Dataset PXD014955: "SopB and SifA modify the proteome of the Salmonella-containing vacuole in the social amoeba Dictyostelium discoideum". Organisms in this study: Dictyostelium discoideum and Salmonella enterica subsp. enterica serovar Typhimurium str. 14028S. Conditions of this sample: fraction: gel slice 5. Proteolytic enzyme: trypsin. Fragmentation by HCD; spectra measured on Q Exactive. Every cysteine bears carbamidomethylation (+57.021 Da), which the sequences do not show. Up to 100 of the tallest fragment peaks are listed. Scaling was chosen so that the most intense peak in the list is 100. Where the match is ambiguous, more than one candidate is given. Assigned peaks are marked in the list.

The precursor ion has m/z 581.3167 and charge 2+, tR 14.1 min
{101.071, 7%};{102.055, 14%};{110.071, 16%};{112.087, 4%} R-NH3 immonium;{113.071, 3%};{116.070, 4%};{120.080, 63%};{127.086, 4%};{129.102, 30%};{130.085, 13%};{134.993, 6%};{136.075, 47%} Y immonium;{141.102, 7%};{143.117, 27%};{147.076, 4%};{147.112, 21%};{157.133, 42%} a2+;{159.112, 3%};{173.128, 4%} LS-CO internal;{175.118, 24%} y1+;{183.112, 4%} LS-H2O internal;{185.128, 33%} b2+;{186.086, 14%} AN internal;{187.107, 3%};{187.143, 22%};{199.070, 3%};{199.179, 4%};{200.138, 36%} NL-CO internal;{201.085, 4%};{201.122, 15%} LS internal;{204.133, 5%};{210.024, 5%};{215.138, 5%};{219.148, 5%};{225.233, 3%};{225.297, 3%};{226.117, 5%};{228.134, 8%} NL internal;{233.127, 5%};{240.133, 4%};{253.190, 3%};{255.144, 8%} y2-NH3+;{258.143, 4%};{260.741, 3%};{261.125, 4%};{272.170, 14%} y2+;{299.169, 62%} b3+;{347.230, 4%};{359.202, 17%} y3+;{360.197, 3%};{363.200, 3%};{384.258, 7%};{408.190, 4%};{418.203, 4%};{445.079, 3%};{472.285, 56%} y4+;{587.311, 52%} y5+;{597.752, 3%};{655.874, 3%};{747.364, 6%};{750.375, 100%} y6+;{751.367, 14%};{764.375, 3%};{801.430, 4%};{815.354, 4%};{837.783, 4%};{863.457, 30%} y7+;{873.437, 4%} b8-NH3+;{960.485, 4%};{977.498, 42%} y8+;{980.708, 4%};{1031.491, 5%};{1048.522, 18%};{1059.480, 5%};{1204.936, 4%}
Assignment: LANLYDLSPR [confident]
Formula: C52H84N14O16
Calculated monoisotopic mass: 1160.6190 Da
Precursor error: -0.1 ppm
Cleavages seen: 8 of 9
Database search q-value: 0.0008
Organism: Dictyostelium discoideum
Observed mass: 1160.619 Da
Order not shown by the fragments: L1-A2